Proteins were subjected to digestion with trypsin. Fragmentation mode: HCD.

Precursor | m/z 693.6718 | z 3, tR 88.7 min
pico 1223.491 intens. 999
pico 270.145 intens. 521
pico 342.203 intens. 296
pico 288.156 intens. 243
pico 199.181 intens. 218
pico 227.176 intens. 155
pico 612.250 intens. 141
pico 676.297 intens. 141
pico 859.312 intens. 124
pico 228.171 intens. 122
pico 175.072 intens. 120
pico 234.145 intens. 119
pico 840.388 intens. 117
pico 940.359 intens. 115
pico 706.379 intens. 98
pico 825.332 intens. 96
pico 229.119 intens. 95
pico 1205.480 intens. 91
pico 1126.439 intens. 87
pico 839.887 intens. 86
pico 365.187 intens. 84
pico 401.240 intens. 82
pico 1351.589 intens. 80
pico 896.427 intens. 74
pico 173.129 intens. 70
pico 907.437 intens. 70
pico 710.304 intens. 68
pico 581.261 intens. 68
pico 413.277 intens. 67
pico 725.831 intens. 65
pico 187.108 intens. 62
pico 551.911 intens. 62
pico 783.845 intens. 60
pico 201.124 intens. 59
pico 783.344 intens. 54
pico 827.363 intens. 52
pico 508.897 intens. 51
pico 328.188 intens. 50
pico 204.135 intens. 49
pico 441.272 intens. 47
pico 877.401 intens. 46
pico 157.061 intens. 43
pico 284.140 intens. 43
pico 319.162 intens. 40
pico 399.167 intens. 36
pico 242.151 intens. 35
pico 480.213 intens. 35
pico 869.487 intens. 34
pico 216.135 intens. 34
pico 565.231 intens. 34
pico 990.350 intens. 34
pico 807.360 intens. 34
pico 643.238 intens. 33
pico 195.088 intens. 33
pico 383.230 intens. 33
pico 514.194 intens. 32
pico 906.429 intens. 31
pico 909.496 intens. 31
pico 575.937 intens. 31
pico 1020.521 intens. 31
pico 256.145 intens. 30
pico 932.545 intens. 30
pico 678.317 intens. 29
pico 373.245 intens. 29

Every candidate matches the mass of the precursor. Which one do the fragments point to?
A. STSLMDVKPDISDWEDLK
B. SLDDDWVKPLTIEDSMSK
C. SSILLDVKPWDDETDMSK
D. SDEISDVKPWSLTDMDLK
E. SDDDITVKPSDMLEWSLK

Option C. The counts of b and y ions that match are 0 for A, 3 for B, 19 for C, 0 for D and 0 for E.

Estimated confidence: 0.99
Assignments: b2-H2O (157.061); internal SI-CO (173.129); b2 (175.072); internal IL-CO (199.181); internal SI (201.124); y2-H2O (216.135); internal IL (227.176); internal VK (228.171); internal LD (229.119); y2 (234.145); internal PW-CO (256.145); b3-H2O (270.145); internal PW (284.140); b3 (288.156); internal LDV (328.188); internal LLD (342.203); y3 (365.187); a4 (373.245); b4-H2O (383.230); internal PWD (399.167); b4 (401.240); internal LLDV (441.272); y4 (480.213); internal PWDD (514.194); y5 (581.261); y10++ (612.250); internal PWDDE (643.238); y11++ (676.297); y6 (710.304); y12++ (725.831); y13++ (783.344); y13++ 13C (783.845); y7 (825.332); y14++ (839.887); y14++ 13C (840.388); y15++ (896.427); y8 (940.359); y9 (1126.439); y10-H2O (1205.480); y10 (1223.491); y11 (1351.589)